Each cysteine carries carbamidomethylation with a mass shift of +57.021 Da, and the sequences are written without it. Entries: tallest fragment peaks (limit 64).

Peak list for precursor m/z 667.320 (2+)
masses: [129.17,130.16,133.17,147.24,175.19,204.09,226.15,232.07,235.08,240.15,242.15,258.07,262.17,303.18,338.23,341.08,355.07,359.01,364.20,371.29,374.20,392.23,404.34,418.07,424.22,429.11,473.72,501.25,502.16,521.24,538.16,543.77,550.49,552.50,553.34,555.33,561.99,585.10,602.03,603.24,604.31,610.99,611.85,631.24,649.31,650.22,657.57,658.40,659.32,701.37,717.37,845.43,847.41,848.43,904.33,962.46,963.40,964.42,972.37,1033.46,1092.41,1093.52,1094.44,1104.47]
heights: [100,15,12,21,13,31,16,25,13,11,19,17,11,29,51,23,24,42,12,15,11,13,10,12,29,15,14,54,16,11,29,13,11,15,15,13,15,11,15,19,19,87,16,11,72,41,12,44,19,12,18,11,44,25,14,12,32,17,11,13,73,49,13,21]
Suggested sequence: IKEDMSEPQEK - near certain
Backbone bonds with an ion: 7 of 10
Taxon: Homo sapiens
Cleavage: one end was not made by the enzyme
Annotation: 147.24 is y1 | 404.34 is y3 | 501.25 is y4 | 717.37 is y6 | 359.01 is y6^2 | 963.40 is y8 | 1092.41 is y9 | 610.99 is y10^2 | 242.15 is b2 | 371.29 is b3 | 129.17 is y1-18 | 658.40 is p-18^2 | 502.16 is y4 isotope | 964.42 is y8 isotope | 1093.52 is y9 isotope

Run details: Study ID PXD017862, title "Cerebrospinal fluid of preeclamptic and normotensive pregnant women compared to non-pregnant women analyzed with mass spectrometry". Taxon: Homo sapiens. CSF (1 mL) taken before anesthetic administration, centrifuged within one hour, stored at -80 °C; label-free LC-MS/MS on an Orbitrap Fusion Lumos. Experimental condition: material: cerebrospinal fluid. Cleaved with trypsin. MS2 spectra: HCD, acquired on Orbitrap Fusion Lumos. Fragment m/z values are accurate only to about 0.5.